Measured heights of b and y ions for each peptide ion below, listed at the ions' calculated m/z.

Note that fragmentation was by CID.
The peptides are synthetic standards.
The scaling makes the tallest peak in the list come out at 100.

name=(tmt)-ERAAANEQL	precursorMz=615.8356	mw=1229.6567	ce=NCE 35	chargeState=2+
peak_mz & I [%] & Annotation \\
260.160 & 1.0 & y2 \\
329.198 & 1.0 & b4²⁺ \\
359.213 & 3.0 & b1 \\
364.716 & 1.0 & b5²⁺ \\
421.738 & 11.0 & b6²⁺ \\
486.259 & 55.0 & b7²⁺ \\
503.246 & 2.0 & y4 \\
515.314 & 4.0 & b2 \\
550.288 & 100.0 & b8²⁺ \\
574.283 & 1.0 & y5 \\
586.351 & 4.0 & b3 \\
657.388 & 3.0 & b4 \\
728.425 & 4.0 & b5 \\
842.468 & 5.0 & b6 \\
872.458 & 5.0 & y8 \\
971.511 & 9.0 & b7 \\
1099.569 & 1.0 & b8 \\
$$$$

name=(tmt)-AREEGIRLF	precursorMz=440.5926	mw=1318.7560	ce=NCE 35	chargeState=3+
peak_mz & I [%] & Annotation \\
166.086 & 20.0 & y1 \\
229.158 & 30.0 & b2²⁺ \\
279.170 & 30.0 & y2 \\
293.679 & 30.0 & b3²⁺ \\
301.207 & 20.0 & b1 \\
303.192 & 10.0 & y5²⁺ \\
358.200 & 90.0 & b4²⁺ \\
386.711 & 30.0 & b5²⁺ \\
521.304 & 10.0 & b7²⁺ \\
548.355 & 30.0 & y4 \\
605.377 & 100.0 & y5 \\
734.420 & 20.0 & y6 \\
$$$$

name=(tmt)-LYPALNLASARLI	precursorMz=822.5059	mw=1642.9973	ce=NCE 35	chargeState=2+
peak_mz & I [%] & Annotation \\
315.700 & 8.0 & y6²⁺ \\
343.254 & 22.0 & b1 \\
472.324 & 2.0 & y4 \\
506.318 & 34.0 & b2 \\
559.356 & 4.0 & y5 \\
603.370 & 1.0 & b3 \\
630.393 & 5.0 & y6 \\
651.382 & 2.0 & y12²⁺ \\
674.407 & 8.0 & b4 \\
700.417 & 27.0 & b11²⁺ \\
743.477 & 8.0 & y7 \\
756.959 & 8.0 & b12²⁺ \\
787.492 & 7.0 & b5 \\
857.520 & 8.0 & y8 \\
901.534 & 11.0 & b6 \\
970.604 & 6.0 & y9 \\
1014.619 & 7.0 & b7 \\
1041.641 & 5.0 & y10 \\
1085.656 & 8.0 & b8 \\
1138.694 & 100.0 & y11 \\
1172.688 & 3.0 & b9 \\
1243.725 & 1.0 & b10 \\
1301.758 & 39.0 & y12 \\
$$$$

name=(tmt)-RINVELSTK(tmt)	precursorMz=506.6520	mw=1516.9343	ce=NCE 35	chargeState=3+
peak_mz & I [%] & Annotation \\
193.639 & 1.0 & b1²⁺ \\
307.203 & 9.0 & b3²⁺ \\
356.737 & 4.0 & b4²⁺ \\
376.276 & 22.0 & y1 \\
386.271 & 2.0 & b1 \\
421.258 & 100.0 & b5²⁺ \\
477.323 & 57.0 & y2 \\
499.355 & 1.0 & b2 \\
521.316 & 19.0 & b7²⁺ \\
564.355 & 54.0 & y3 \\
566.842 & 1.0 & y8²⁺ \\
571.840 & 7.0 & b8²⁺ \\
613.398 & 1.0 & b3 \\
677.440 & 35.0 & y4 \\
712.467 & 2.0 & b4 \\
806.482 & 6.0 & y5 \\
841.509 & 10.0 & b5 \\
905.551 & 2.0 & y6 \\
954.593 & 3.0 & b6 \\
1041.625 & 1.0 & b7 \\
$$$$

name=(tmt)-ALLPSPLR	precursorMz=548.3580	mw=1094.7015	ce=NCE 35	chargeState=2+
peak_mz & I [%] & Annotation \\
175.119 & 18.0 & y1 \\
301.207 & 31.0 & b1 \\
385.256 & 7.0 & y3 \\
414.291 & 59.0 & b2 \\
472.288 & 3.0 & y4 \\
527.375 & 100.0 & b3 \\
569.341 & 64.0 & y5 \\
624.428 & 4.0 & b4 \\
682.425 & 30.0 & y6 \\
711.460 & 57.0 & b5 \\
795.509 & 36.0 & y7 \\
921.597 & 29.0 & b7 \\
$$$$

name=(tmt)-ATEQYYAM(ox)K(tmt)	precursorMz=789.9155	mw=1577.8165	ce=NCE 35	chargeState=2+
peak_mz & I [%] & Annotation \\
301.207 & 35.0 & b1 \\
376.276 & 45.0 & y1 \\
402.255 & 27.0 & b2 \\
460.741 & 6.0 & y5²⁺ \\
523.311 & 23.0 & y2 \\
524.770 & 3.0 & y6²⁺ \\
531.298 & 100.0 & b3 \\
594.348 & 34.0 & y3 \\
659.356 & 68.0 & b4 \\
822.419 & 72.0 & b5 \\
920.475 & 38.0 & y5 \\
985.483 & 78.0 & b6 \\
1048.533 & 49.0 & y6 \\
1056.520 & 60.0 & b7 \\
1177.576 & 17.0 & y7 \\
1203.555 & 21.0 & b8 \\
1278.624 & 35.0 & y8 \\
$$$$